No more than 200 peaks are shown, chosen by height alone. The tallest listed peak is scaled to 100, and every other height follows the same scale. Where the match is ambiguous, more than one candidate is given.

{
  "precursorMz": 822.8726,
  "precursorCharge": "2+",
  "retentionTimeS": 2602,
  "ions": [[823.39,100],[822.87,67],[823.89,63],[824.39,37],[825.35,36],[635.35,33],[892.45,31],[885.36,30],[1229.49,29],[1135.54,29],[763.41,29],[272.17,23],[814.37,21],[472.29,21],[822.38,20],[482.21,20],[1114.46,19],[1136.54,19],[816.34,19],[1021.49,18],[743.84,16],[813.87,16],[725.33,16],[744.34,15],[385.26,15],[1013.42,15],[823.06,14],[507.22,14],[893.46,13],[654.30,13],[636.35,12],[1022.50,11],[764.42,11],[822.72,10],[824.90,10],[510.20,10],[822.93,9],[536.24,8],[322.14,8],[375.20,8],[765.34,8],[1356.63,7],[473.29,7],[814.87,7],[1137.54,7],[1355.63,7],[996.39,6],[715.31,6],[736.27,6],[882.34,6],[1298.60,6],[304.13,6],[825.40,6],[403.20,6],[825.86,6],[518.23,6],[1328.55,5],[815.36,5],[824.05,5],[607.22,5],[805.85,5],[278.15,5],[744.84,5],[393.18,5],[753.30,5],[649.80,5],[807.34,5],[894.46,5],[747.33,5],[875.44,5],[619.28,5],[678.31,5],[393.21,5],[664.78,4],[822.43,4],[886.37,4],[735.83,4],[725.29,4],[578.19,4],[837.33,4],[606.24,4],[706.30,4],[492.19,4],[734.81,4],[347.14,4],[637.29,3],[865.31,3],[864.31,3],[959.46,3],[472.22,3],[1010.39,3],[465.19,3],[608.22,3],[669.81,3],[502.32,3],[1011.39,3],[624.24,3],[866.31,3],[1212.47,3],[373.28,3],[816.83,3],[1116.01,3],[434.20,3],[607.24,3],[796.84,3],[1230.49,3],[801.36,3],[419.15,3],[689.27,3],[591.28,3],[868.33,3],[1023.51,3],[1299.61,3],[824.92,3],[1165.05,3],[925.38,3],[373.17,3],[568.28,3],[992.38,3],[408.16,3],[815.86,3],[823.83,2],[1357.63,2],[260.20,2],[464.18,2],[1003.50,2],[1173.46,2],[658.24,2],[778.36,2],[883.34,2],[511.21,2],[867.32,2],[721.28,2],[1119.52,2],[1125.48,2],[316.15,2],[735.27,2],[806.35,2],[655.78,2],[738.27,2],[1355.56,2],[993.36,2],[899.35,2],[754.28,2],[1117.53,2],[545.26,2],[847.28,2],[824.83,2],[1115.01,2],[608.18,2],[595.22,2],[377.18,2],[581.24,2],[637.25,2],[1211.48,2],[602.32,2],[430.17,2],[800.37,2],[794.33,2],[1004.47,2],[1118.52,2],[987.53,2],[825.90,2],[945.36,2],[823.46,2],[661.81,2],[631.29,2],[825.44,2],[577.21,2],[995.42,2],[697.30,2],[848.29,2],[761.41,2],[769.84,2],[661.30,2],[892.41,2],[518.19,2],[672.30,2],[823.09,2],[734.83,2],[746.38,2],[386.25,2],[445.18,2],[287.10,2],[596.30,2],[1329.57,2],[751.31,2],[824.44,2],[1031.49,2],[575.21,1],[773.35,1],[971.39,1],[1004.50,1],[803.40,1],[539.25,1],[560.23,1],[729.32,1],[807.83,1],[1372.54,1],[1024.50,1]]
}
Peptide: TGMGYNEEQYSLPR, probability 0.99
Mods: none | Elemental formula: C70H105N19O25S | Monoisotopic mass: 1643.7250 Da | Bond coverage: 11 of 13 | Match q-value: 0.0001 | Order not fixed by the main ion series: T1-G2, P13-R14
Annotation: 822.87 is parent++; 635.35 is y5; 892.45 is y7; 1135.54 is y9; 763.41 is y6; 272.17 is y2; 814.37 is parent-H2O++ iso1; 472.29 is y4; 482.21 is a5; 1136.54 is y9 iso1; 1021.49 is y8; 743.84 is y12++; 813.87 is parent-H2O++; 744.34 is y12++ iso1; 385.26 is y3; 893.46 is y7 iso1; 636.35 is y5 iso1; 1022.50 is y8 iso1; 764.42 is y6 iso1; 510.20 is b5; 1356.63 is y11 iso1; 473.29 is y4 iso1; 814.87 is parent-H2O++ iso2; 1137.54 is y9 iso2; 1355.63 is y11; 882.34 is b8; 1298.60 is y10; 607.22 is b6-NH3; 744.84 is y12++ iso2; 649.80 is y10++; 894.46 is y7 iso2; 875.44 is y7-NH3; 678.31 is y11++; 606.24 is b6-H2O; 492.19 is b5-H2O; 347.14 is b4; 865.31 is b8-NH3; 864.31 is b8-H2O; 1010.39 is b9; 608.22 is b6-NH3 iso1; 669.81 is y11-NH3++; 1011.39 is b9 iso1; 624.24 is b6; 866.31 is b8-NH3 iso1; 607.24 is b6-H2O iso1; 1023.51 is y8 iso2; 1299.61 is y10 iso1; 568.28 is y9++; 992.38 is b9-H2O; 1357.63 is y11 iso2; 1173.46 is b10; 883.34 is b8 iso1; 511.21 is b5 iso1; 867.32 is b8-NH3 iso2; 1119.52 is y9-NH3 iso1; 735.27 is b7-H2O; 1355.56 is b12-H2O; 993.36 is b9-NH3; 1117.53 is y9-H2O; 1004.47 is y8-NH3; 1118.52 is y9-NH3; 734.83 is y12-H2O++; 746.38 is y6-NH3; 386.25 is y3 iso1; 1024.50 is y8 iso3

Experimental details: The sample was prepared from Adineta vaga. Recorded for this sample: material: whole animal soluble protein extract. Digestion was done with trypsin. The spectra were recorded on timsTOF Pro.